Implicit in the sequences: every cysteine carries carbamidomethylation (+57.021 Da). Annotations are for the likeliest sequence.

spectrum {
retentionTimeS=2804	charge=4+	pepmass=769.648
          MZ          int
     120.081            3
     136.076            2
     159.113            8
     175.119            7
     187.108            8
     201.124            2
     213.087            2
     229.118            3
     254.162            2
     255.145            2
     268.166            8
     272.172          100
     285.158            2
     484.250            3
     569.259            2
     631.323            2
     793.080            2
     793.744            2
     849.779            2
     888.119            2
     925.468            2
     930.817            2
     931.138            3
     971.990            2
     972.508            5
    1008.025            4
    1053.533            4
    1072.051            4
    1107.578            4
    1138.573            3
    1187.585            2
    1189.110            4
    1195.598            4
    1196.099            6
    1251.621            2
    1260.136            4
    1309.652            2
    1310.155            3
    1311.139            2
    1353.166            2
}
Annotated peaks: 175.119 is y(1)+ | 272.172 is y(2)+ | 484.250 is y(4)+ | 631.323 is y(5)+ | 972.508 is y(18)++ | 1008.025 is y(19)++ | 1072.051 is y(20)++ | 1107.578 is y(21)++ | 1189.110 is y(22)++ | 793.080 is y(22)+++ | 849.779 is y(24)+++ | 930.817 is y(26)+++ | 187.108 is b(2)+ | 254.162 is y(2)-H2O+ | 255.145 is y(2)-NH3+ | 268.166 is b(3)-H2O+ | 569.259 is b(6)-NH3+ | 159.113 is a(2)+ | 201.124 is VE-CO internal | 213.087 is PD internal | 229.118 is VE internal | 285.158 is NGL internal | 120.081 is imm F | 136.076 is imm Y
Best candidate: VSVENGLYAQAGERPPHTGPGLTLFPDPR (90%)
PTMs: none | Chemical formula: C137H211N39O42 | Monoisotopic mass: 3074.5574 Da | Share of listed intensity explained: 80% | From protein: Transmembrane protein PVRIG (PVRIG, Q6DKI7) | Precursor neutral mass: 3074.563 Da

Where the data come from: The analysed material came from Homo sapiens. Precursor fragmentation: HCD.